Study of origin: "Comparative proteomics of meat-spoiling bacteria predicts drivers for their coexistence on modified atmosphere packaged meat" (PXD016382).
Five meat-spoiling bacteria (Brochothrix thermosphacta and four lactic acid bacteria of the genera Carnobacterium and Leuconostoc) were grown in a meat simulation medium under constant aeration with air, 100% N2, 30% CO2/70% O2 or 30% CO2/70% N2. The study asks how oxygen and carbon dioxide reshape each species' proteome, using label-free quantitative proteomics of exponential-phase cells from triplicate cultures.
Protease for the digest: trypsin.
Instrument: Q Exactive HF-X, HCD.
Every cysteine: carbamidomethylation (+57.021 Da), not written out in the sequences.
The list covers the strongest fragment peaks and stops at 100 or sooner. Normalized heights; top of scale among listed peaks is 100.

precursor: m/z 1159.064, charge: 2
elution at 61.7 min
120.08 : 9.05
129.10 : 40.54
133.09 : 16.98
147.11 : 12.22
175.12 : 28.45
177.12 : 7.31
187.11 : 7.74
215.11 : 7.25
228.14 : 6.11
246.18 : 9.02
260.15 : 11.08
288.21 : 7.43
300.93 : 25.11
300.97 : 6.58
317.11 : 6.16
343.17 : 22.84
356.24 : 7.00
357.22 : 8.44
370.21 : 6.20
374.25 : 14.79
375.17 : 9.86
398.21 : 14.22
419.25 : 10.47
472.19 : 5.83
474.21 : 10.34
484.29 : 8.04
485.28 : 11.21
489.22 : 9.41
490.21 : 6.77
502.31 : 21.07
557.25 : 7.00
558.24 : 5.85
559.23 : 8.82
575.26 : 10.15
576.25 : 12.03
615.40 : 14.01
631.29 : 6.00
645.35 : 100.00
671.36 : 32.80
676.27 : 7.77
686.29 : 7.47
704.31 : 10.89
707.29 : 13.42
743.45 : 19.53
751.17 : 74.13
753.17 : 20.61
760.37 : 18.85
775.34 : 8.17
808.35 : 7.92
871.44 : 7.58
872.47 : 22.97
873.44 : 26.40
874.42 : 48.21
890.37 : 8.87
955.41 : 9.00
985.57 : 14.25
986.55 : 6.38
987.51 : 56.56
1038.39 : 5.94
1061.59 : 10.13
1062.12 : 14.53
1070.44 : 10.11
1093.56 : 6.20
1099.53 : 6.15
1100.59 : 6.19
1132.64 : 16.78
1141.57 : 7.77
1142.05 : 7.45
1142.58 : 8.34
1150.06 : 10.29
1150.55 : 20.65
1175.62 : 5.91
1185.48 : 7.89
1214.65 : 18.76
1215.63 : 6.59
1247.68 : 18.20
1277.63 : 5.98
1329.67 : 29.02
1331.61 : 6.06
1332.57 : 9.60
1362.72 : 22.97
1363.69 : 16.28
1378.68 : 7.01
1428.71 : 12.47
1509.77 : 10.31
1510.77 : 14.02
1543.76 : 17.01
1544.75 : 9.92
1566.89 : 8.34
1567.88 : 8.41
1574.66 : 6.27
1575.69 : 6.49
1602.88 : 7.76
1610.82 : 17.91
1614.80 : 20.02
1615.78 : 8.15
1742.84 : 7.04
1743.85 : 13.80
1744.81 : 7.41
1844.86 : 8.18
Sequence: MKDNSMTFDDFLEQLQQVK 99%
Modifications: none; Protein match: Signal recognition particle protein (ffh, A0A1D2K7G6); Location: 324-342; Taxon: Brochothrix thermosphacta; Observed mass: 2316.113 Da
Matched peaks: 120.08 imm(F), 129.10 y1-H2O, 147.11 y1, 246.18 y2, 260.15 b2, 317.11 int(DNS), 356.24 y3-H2O, 357.22 y3-NH3, 370.21 int(QLQ), 374.25 y3, 375.17 b3, 472.19 b4-NH3, 484.29 y4-H2O, 485.28 y4-NH3, 489.22 b4, 502.31 y4, 558.24 b5-H2O, 559.23 b5-NH3, 576.25 b5, 707.29 b6, 743.45 y6, 808.35 b7, 871.44 y14 2+, 955.41 b8, 985.57 y8, 1070.44 b9, 1132.64 y9, 1150.06 precursor-H2O 2+, 1150.55 precursor-NH3 2+, 1185.48 b10, 1247.68 y10, 1362.72 y11, 1509.77 y12, 1510.77 y12 M+1, 1574.66 b13, 1610.82 y13